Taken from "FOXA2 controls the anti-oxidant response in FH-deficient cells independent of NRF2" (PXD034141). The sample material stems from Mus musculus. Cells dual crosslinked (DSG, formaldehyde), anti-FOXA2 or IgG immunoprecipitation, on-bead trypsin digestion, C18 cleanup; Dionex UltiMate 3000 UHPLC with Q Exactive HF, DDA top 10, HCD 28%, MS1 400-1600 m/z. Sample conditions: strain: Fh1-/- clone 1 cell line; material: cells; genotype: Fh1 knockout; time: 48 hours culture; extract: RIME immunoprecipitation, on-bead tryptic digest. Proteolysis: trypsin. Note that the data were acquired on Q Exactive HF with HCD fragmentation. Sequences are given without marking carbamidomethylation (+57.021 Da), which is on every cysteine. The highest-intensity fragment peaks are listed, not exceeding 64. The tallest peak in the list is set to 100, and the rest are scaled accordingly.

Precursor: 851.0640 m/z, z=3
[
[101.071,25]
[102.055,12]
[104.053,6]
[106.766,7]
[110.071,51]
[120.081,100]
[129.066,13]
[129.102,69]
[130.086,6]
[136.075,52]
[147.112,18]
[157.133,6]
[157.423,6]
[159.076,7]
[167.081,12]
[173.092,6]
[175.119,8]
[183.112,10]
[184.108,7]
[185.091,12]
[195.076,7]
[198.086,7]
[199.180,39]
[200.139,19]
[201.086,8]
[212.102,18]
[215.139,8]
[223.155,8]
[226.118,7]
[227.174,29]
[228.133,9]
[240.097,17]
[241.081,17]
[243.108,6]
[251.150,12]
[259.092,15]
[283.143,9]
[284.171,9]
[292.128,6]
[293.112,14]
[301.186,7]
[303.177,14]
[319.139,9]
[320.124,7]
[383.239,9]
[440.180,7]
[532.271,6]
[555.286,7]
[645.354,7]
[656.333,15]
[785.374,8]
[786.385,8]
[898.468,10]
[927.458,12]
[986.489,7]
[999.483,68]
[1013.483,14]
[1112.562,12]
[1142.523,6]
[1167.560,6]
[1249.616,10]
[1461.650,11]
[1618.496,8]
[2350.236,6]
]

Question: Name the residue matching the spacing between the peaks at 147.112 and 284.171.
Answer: Gap: 137.059 | Match: histidine (H) | Residue mass: 137.059

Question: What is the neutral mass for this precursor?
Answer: First m/z − 1.00728, then × 3: 2550.170 Da.

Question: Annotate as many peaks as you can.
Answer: 147.112 -> y_1 | 284.171 -> y_2 | 383.239 -> y_3 | 555.286 -> y_5 | 656.333 -> y_6 | 785.374 -> y_7 | 898.468 -> y_8 | 1013.483 -> y_9 | 1142.523 -> y_10 | 1461.650 -> y_13 | 227.174 -> b_2 | 927.458 -> b_8 | 129.102 -> y_1-H2O | 130.086 -> y_1-NH3 | 199.180 -> a_2 | 159.076 -> int. TG | 173.092 -> int. AE-CO | 201.086 -> int. AE | 241.081 -> int. EE-H2O | 259.092 -> int. EE | 320.124 -> int. GDF | 102.055 -> Imm-E | 110.071 -> Imm-H | 120.081 -> Imm-F | 136.075 -> Imm-Y

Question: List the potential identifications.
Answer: ILAEEEELYGDFEDLETGDVHK
Conf.: high

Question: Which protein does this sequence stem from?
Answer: MKIAA0187 protein (Bms1, Q6ZQH0), residues 778 to 799.

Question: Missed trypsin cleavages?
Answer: It has none.

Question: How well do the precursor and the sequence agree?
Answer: Computed m/z 851.0623, giving +2.0 ppm error.